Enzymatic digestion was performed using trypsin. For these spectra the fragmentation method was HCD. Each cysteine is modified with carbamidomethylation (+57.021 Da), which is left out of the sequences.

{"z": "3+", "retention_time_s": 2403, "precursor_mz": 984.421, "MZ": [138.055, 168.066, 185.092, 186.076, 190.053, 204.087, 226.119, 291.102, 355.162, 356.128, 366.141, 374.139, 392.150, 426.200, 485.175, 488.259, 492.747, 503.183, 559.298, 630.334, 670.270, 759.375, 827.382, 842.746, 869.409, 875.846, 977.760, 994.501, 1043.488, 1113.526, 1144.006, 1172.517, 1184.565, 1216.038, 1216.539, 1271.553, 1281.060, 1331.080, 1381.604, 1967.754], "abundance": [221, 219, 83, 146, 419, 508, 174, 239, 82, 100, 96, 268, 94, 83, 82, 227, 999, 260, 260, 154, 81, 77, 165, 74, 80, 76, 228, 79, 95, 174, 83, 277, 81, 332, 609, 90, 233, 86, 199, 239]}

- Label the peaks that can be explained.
  488.26  y5
559.30  y6 +A
630.33  y7 +A
759.38  y8 +E
492.75  y10²⁺ +PQ
1113.53  y11 +E
1184.57  y12 +A
827.38  y16²⁺
1144.01  y22²⁺
1172.52  y23²⁺ +G
1216.04  y24²⁺ +S
1331.08  y26²⁺ +TE
1381.60  y27²⁺ +T
190.05  b1 +(ac)-M(ox)
291.10  b2 +T
392.15  b3 +T
1967.75  b18
1271.55  y25-H2O²⁺
374.14  b3-H2O
503.18  b4-H2O
875.85  b16-NH3²⁺
226.12  PQ internal
355.16  EPQ internal
426.20  AEPQ internal
670.27  PDQEAE internal
1216.54  y24²⁺ iso1

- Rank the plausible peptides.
  (ac)-M(ox)TTESGSDSESKPDQEAEPQEAAGAQGR
How sure: almost certain, 99%

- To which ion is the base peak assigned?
  What appears at m/z 492.747 is y10²⁺, namely the last 10 residues (PQEAAGAQGR), charge 2+.

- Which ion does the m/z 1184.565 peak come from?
  The ion y12 accounts for m/z 1184.565: the last 12 residues (AEPQEAAGAQGR), charge 1+.